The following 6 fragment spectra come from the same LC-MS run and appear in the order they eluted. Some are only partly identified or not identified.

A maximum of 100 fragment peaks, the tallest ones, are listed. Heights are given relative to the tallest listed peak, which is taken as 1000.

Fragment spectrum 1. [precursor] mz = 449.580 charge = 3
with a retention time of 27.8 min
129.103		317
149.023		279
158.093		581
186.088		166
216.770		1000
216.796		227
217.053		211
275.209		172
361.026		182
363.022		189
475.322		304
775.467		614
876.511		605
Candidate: DGINATSNVSIKK (fairly confident)
Share of listed intensity explained: 42%
From protein: Carbohydrate-binding domain-containing protein (IGS65_007965, A0AAX1K1I4)
Location: 311-323
Precursor neutral mass: 1345.718 Da
Stretches of unproven order: D1-A5, S7-V9, S10-I11
Identified fragments: y(1)-18 = 129.103; y(2) = 275.209; y(4) = 475.322; y(7) = 775.467; y(8) = 876.511

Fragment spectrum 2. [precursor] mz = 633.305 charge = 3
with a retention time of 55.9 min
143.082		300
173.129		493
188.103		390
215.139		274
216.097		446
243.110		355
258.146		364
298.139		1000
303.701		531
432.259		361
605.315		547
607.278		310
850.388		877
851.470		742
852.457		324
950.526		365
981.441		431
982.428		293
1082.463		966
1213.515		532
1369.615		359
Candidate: NTLTVGVMTMTDSDKER (fairly confident)
Share of listed intensity explained: 49%
Precursor neutral mass: 1896.893 Da
Stretches of unproven order: N1-T2, L3-V5, G6-V7, T11-D14, K15-R17
Identified fragments: a(2) = 188.103; TL internal = 215.139; b(2) = 216.097; KE internal = 258.146; y(3) = 432.259; y(7) = 850.388; y(8) = 981.441; y(9) = 1082.463; y(10) = 1213.515; y(12) = 1369.615

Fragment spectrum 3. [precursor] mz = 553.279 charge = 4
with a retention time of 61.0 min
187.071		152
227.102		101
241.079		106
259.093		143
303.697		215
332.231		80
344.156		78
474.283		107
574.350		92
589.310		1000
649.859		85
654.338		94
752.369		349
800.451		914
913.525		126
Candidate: RVFADYTGEEELPELEGKK (fairly confident)
Share of listed intensity explained: 84%
From protein: Phosphoribosylformylglycinamidine cyclo-ligase (purM, Q8DWL1)
Location: 198-216
Precursor neutral mass: 2209.087 Da
Stretches of unproven order: R1-A4, T7-E11, P13-E14, L15-E16, G17-K19
Identified fragments: AD internal = 187.071; PE internal = 227.102; EE internal = 259.093; y(3) = 332.231; b(4) = 474.283; y(5) = 574.350; b(5) = 589.310; b(6) = 752.369; y(7) = 800.451; y(8) = 913.525

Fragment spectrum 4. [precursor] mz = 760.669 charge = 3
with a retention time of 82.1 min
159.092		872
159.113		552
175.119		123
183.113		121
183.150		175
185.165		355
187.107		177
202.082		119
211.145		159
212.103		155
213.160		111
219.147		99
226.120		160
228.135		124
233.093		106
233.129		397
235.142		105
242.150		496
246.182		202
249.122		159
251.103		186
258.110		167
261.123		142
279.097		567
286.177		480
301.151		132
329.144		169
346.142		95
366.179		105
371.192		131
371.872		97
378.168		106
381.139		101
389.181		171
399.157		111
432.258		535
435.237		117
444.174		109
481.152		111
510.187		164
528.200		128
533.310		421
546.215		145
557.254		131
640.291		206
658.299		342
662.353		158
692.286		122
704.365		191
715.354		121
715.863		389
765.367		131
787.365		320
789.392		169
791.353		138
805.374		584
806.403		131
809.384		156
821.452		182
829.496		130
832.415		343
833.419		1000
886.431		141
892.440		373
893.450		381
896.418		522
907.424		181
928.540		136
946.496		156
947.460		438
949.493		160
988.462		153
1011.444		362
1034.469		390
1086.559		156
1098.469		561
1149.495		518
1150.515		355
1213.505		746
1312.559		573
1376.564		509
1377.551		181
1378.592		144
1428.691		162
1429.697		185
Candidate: IQEADTFVYDSDSM(ox)ETWVK (confident)
Share of listed intensity explained: 37%
From protein: Zinc ABC transporter substrate-binding protein AdcA (IGS65_001820, A0AAX1K462)
Location: 82-100
Precursor neutral mass: 2278.985 Da
Stretches of unproven order: I1-Q2, A4-D5, V18-K19
Identified fragments: immonium W = 159.092; b(2) = 242.150; y(2) = 246.182; QEA internal = 329.144; b(3) = 371.192; VYD internal = 378.168; y(3) = 432.258; QEAD internal = 444.174; y(4) = 533.310; b(5) = 557.254; b(6)-18 = 640.291; b(6) = 658.299; y(5) = 662.353; b(7)-18 = 787.365; b(7) = 805.374; y(6) = 809.384; y(7)-64 = 832.415; b(8)-18 = 886.431; y(7) = 896.418; y(8) = 1011.444; y(9) = 1098.469; y(10) = 1213.505; y(11) = 1376.564
Probably mixed in: RFIETGEITNSVNFPNMHQTLTAPYR (4+), giving y(1) = 175.119; y(3) = 435.237; y(7) = 821.452; b(7) = 833.419; b(8) = 946.496

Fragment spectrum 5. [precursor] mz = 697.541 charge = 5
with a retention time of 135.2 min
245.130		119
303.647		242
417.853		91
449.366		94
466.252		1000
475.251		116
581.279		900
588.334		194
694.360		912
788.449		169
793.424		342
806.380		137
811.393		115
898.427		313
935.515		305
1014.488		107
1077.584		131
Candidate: ALHDNFSIKEGLM(ox)TTIHAYTGDQMVLDGPHR (doubtful) / ALHDNFSIKEGLMTTIHAYTGDQM(ox)VLDGPHR (doubtful)
Too few site-determining ions to place the modification firmly.
Precursor neutral mass: 3482.669 Da
Identified fragments for the leading candidate: y(4) = 466.252; y(5) = 581.279; y(6) = 694.360; y(7) = 793.424; b(22)(3+) = 811.393; b(8) = 898.427

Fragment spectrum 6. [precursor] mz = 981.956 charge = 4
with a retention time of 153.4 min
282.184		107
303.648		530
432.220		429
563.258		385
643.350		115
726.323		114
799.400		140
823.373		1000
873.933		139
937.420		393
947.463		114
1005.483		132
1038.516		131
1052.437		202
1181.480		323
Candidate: TKEVNAESALKEVTDMFVTLFENM(ox)EDNPYMQER (fairly confident)
Share of listed intensity explained: 82%
From protein: Phosphoenolpyruvate-protein phosphotransferase (ptsI, P45595)
Location: 96-128
Precursor neutral mass: 3923.795 Da
Stretches of unproven order: T1-A6, E7-M16, V18-M24, Q31-R33
Identified fragments: y(3) = 432.220; y(4) = 563.258; b(6) = 643.350; y(5) = 726.323; b(15)-18(2+) = 799.400; y(6) = 823.373; b(16)(2+) = 873.933; y(7) = 937.420; b(17)(2+) = 947.463; b(19)-18(2+) = 1038.516; y(8) = 1052.437; y(9) = 1181.480

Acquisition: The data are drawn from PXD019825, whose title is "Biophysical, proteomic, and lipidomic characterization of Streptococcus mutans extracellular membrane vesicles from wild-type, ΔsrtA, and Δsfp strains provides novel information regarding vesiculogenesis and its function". The sample originates from Streptococcus mutans serotype C. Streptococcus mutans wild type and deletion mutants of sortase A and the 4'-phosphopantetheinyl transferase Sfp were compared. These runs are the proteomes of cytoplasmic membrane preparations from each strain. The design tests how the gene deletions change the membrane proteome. Experimental condition: material: cytoplasmic membrane; medium: Terleckyj defined medium; genotype: sfp deletion. The proteins were cleaved with trypsin. Recorded on Q Exactive HF.